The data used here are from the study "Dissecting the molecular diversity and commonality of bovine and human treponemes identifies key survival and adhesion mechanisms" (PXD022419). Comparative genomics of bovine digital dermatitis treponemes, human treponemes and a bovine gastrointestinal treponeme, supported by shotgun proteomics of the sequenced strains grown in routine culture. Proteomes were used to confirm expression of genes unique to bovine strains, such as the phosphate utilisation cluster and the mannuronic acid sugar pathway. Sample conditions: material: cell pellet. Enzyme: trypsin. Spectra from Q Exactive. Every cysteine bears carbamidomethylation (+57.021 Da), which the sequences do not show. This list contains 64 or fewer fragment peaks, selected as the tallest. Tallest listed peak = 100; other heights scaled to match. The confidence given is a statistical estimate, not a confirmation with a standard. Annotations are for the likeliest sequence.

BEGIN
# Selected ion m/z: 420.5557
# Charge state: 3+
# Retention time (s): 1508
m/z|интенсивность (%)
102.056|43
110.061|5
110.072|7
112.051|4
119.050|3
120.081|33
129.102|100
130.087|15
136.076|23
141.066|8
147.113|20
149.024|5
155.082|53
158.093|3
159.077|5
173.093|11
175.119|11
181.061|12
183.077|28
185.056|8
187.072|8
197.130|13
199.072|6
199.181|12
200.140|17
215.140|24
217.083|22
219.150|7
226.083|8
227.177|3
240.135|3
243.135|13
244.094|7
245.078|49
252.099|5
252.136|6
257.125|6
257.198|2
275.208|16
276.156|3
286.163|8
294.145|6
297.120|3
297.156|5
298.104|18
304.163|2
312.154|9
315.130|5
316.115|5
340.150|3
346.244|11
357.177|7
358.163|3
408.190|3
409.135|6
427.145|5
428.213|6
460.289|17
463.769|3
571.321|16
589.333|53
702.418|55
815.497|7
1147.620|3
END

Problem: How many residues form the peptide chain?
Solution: 11 residues long.

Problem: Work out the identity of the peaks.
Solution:
ion	m/z
a1	102.056
y1-H2O	129.102
y1-NH3	130.087
y1	147.113
a2	173.093
b2-H2O	183.077
y2-H2O	257.198
y2	275.208
y5-H2O++	286.163
ENA-H2O internal	297.120
b3-H2O	298.104
ENA internal	315.130
b3	316.115
DEI-H2O internal	340.150
y3	346.244
IEN internal	357.177
DEI internal	358.163
b4-H2O	427.145
IENA internal	428.213
y4	460.289
y8-H2O++	463.769
y5-H2O	571.321
y5	589.333
y6	702.418
y7	815.497

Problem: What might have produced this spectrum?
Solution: {"EADEIIENAKK": 0.99}

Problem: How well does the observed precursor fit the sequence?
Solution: The error is +3.8 ppm, given a calculated m/z of 420.5541.

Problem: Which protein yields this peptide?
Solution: Flagellar assembly protein FliH (HMPREF9195_02250, A0AA87TE16, Treponema medium), residues 74 to 84.

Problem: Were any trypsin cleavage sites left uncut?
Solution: 1 skipped, after K10.